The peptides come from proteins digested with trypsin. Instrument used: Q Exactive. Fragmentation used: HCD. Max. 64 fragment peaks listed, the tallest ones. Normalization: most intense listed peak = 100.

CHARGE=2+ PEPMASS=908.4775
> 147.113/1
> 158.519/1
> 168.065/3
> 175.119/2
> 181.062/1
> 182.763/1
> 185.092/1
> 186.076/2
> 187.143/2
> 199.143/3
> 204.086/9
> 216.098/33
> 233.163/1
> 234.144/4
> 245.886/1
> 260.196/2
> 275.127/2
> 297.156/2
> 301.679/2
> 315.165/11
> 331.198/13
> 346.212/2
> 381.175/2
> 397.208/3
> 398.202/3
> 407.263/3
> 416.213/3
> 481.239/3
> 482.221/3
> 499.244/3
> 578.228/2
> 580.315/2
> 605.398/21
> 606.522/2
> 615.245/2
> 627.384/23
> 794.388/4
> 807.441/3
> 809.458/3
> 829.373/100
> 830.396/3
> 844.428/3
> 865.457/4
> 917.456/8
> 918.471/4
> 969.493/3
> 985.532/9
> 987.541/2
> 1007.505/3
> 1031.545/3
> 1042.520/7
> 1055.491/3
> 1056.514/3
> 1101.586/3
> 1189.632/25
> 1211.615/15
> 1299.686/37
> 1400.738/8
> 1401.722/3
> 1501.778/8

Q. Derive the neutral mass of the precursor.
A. 1814.940 Da, from (m/z − 1.00728) × 2.

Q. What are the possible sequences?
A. TNVTTPTALSQTAAQPSK
Posterior probability: 0.99

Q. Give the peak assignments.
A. {"y1": 147.113, "b2": 216.098, "y2": 234.144, "b3-H2O": 297.156, "b3": 315.165, "y3": 331.198, "b4-H2O": 398.202, "b4": 416.213, "b10-NH3": 969.493, "y11": 1101.586, "y13": 1299.686, "y14": 1400.738, "y15": 1501.778}

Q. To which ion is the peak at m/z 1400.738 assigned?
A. Peak at m/z 1400.738, assigned y14: the last 14 residues (TPTALSQTAAQPSK), charge 1+.